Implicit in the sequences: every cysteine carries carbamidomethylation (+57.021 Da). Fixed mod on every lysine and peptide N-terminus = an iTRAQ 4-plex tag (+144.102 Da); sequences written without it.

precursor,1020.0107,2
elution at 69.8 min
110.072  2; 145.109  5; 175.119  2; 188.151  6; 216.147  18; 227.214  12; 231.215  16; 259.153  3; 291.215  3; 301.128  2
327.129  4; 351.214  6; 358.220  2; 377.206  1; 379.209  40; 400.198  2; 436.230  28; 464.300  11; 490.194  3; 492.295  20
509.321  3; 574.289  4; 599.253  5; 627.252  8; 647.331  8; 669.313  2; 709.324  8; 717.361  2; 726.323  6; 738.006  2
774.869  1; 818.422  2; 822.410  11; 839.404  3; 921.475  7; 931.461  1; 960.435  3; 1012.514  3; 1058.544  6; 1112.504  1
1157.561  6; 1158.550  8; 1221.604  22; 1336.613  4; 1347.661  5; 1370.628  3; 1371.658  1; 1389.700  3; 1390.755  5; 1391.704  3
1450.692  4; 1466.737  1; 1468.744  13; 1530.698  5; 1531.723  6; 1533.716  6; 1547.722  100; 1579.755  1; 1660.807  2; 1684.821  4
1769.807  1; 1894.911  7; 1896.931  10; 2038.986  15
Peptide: AYIPNDYHVLGTDGFGR
How sure: firm
PTMs: only the fixed ones; Calculated mass: 2038.0030 Da; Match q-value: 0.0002
Labelled peaks: [(110.072, "imm(H)"), (145.109, "cleaved tag"), (175.119, "y1"), (188.151, "a1"), (216.147, "b1"), (301.128, "YH internal"), (327.129, "PND internal"), (351.214, "a2"), (379.209, "b2"), (400.198, "YHV internal"), (436.230, "y4"), (464.300, "a3"), (490.194, "PNDY internal"), (492.295, "b3"), (627.252, "PNDYH internal"), (709.324, "y7"), (726.323, "PNDYHV internal"), (818.422, "b6"), (822.410, "y8"), (921.475, "y9"), (1058.544, "y10"), (1221.604, "y11"), (1336.613, "y12"), (1450.692, "y13"), (1530.698, "y14-17"), (1547.722, "y14"), (1660.807, "b14")]

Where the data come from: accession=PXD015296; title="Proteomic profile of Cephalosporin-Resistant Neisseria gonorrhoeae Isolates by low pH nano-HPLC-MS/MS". In terms of species, the sample is from Neisseria gonorrhoeae. The study compares the whole-cell proteomes of three extended-spectrum cephalosporin-resistant Neisseria gonorrhoeae clinical isolates with the susceptible reference strain ATCC 49226 to explore resistance mechanisms. All four strains were labelled with iTRAQ 4plex, mixed, and fractionated by high-pH reversed-phase chromatography before low-pH nano-LC-MS/MS. Recorded for this sample: material: cells; medium: GC agar; time: 20 h growth; extract: whole-cell lysate, tryptic peptides; itraq channels: reference strain ATCC 49226 (114) and three cephalosporin-resistant clinical isolates (115, 116, 117). The peptides result from digestion with trypsin. Spectrometer: Q Exactive.